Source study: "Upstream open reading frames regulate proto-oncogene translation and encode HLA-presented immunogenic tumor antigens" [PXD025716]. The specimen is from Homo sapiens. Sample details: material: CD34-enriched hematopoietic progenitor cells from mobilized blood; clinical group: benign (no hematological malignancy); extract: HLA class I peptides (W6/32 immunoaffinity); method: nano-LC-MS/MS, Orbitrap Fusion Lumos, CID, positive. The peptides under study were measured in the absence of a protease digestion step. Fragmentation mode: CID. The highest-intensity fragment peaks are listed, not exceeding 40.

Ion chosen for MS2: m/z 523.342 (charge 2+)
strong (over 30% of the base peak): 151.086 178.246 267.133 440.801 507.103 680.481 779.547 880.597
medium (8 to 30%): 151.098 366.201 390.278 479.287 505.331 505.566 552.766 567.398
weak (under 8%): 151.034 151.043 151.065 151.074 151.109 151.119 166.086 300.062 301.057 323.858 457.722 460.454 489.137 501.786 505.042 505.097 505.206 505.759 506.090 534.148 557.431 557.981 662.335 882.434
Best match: RVLVVIVTF (confidence 99%)
Mods: none; Formula: C51H88N12O11; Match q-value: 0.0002; From protein: Sodium-coupled neutral amino acid symporter 1 (SLC38A1, Q9H2H9); Position in protein: 195-203; Neutral mass: 1044.669 Da
What each peak is: 440.801 -> b8^2, 779.547 -> b7, 267.133 -> y2, 680.481 -> b6, 880.597 -> b8, 567.398 -> b5, 390.278 -> b7^2, 366.201 -> y3, 479.287 -> y4, 166.086 -> y1